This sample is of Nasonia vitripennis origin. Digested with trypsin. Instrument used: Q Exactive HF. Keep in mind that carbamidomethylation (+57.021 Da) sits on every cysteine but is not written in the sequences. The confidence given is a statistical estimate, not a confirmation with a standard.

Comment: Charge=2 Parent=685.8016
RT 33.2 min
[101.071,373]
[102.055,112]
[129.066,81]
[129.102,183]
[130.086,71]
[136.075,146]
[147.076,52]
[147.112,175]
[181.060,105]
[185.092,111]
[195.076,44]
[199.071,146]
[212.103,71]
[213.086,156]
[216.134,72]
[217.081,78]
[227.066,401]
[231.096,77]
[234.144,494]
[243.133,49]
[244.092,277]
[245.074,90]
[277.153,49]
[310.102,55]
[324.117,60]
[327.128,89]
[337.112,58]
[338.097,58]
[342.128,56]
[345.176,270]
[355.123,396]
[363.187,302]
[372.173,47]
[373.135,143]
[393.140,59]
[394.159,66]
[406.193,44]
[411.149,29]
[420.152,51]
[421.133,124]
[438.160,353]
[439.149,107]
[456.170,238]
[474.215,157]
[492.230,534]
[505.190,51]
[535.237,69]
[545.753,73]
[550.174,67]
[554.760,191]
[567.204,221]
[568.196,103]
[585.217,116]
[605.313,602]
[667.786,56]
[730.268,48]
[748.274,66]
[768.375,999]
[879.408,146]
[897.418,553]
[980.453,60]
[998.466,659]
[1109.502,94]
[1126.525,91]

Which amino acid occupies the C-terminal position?
Lysine, symbol K.

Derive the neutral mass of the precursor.
1369.589 Da [(m/z − 1.00728) × 2].

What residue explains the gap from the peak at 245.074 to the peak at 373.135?
With a residue mass of 128.059, glutamine (Q) matches the gap of 128.061.

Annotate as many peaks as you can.
147.11 is y1 +K | 234.14 is y2 +S | 363.19 is y3 +E | 492.23 is y4 +E | 605.31 is y5 +L | 768.38 is y6 +Y | 897.42 is y7 +E | 998.47 is y8 +T | 1126.53 is y9 +Q | 245.07 is b2 +ED | 373.14 is b3 +Q | 129.10 is y1-18 | 130.09 is y1-17 | 216.13 is y2-18 | 345.18 is y3-18 | 474.22 is y4-18 | 879.41 is y7-18 | 980.45 is y8-18 | 1109.50 is y9-17 | 554.76 is y9-18^2 | 227.07 is b2-18 | 355.12 is b3-18 | 456.17 is b4-18 | 585.22 is b5-18 | 748.27 is b6-18 | 102.06 is a1 | 217.08 is a2 | 213.09 is internal TE-18 | 231.10 is internal TE | 243.13 is internal LE | 244.09 is internal DQ | 277.15 is internal YL | 372.17 is internal LEE | 394.16 is internal TEY | 406.19 is internal EYL | 535.24 is internal EYLE | 101.07 is immonium Q | 136.08 is immonium Y

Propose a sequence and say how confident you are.
EDQTEYLEESK
Probability correct: 99%
Other candidates: none close

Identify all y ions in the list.
y1, y2, y3, y4, y5, y6, y7, y8 and y9.

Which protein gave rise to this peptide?
Heat shock protein 83 (A0A7M7J988), residues 188 to 198.